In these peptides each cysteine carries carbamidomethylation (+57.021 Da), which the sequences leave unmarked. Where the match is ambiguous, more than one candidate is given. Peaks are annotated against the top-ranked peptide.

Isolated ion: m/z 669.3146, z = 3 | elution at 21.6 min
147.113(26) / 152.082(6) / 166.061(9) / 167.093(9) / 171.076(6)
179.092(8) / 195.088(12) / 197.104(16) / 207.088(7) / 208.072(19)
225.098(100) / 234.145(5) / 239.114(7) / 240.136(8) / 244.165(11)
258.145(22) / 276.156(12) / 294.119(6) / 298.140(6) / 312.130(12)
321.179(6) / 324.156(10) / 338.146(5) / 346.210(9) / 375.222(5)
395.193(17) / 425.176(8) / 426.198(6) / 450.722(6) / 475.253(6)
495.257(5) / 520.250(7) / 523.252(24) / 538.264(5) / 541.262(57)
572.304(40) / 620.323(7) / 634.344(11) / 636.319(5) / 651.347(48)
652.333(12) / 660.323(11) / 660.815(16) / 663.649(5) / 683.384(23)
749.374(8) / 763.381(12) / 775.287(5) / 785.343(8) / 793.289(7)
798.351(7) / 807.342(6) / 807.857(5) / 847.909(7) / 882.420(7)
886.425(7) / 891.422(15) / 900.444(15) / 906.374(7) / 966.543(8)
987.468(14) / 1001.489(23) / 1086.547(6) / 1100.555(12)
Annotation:
225.098 → b2
147.113 → y1
1001.489 → y9
258.145 → y2-H2O
197.104 → a2
891.422 → y16++
900.444 → y8
312.130 → b3
763.381 → y7
276.156 → y2
1100.555 → y10
425.176 → internal HE[+14.0157]GS
793.289 → b7
620.323 → y6
239.114 → internal TH
882.420 → y8-H2O
847.909 → y15++
207.088 → b2-H2O
906.374 → b8
294.119 → b3-H2O
807.342 → b15-H2O++
450.722 → y8++
375.222 → y3
338.146 → internal HE[+14.0157]G
775.287 → b7-H2O
Leading candidate: SHSSFSCLVTHE[+14.0157]GSTVEK
How sure: 0.85
Molecular formula: C84H132N24O31S; Error: +0.4 ppm; Bond coverage: 11 of 17; Precursor neutral mass: 2004.922 Da

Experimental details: Sample: Ursus arctos arctos. Sample details: material: blood plasma (EDTA); extract: 50K MWCO filter permeate. Enzyme: trypsin. The measurements used Q Exactive HF as the mass spectrometer and HCD for fragmentation.